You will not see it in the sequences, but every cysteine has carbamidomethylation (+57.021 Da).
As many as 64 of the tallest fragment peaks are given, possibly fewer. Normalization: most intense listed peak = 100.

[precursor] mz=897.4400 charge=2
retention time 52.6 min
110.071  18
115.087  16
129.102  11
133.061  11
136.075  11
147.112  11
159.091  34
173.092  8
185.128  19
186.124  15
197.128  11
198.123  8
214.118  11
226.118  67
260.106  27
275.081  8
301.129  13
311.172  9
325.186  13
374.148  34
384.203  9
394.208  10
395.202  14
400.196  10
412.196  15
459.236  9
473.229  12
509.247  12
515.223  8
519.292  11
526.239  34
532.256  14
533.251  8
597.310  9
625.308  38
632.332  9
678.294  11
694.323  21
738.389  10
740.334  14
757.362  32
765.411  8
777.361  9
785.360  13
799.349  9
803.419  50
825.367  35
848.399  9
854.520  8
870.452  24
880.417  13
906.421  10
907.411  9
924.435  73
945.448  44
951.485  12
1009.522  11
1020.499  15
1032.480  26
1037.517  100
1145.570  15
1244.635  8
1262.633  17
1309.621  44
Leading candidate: GSIHNNAMVLPQWNVN
Assignment confidence: confident
Next best: none
PTMs: none | Chemical formula: C78H120N24O23S | Error: -1.4 ppm | Observed mass: 1792.865 Da | Specificity: one end was not made by the enzyme | Order not shown by the fragments: G1-H4, N6-A7, P11-Q12, W13-V15
Marked peaks: 1037.517 -> b10, 924.435 -> b9, 625.308 -> internal-PQWNV, 825.367 -> b8, 526.239 -> internal-PQWN, 159.091 -> imm(W), 757.362 -> y6, 870.452 -> y7, 694.323 -> b7, 110.071 -> imm(H), 1262.633 -> b12, 412.196 -> internal-PQW, 1020.499 -> b10-NH3, 532.256 -> y4, 395.202 -> b4, 740.334 -> y6-NH3, 509.247 -> b5, 1009.522 -> a10, 133.061 -> y1, 214.118 -> y2-H2O, 400.196 -> internal-WNV, 906.421 -> b9-H2O, 907.411 -> b9-NH3, 515.223 -> y4-NH3, 1244.635 -> b12-H2O

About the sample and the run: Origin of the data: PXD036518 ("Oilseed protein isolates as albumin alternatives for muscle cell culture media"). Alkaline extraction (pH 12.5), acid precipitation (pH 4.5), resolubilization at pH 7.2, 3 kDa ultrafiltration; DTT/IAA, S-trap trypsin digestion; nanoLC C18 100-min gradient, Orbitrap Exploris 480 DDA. Conditions of this sample: organism: Brassica napus; material: rapeseed protein isolate; extract: alkaline extraction, acid precipitation, soluble at pH 7.2, ultrafiltration 3 kDa. The proteins were cleaved with trypsin. Fragmentation by HCD; spectra measured on Orbitrap Exploris 480.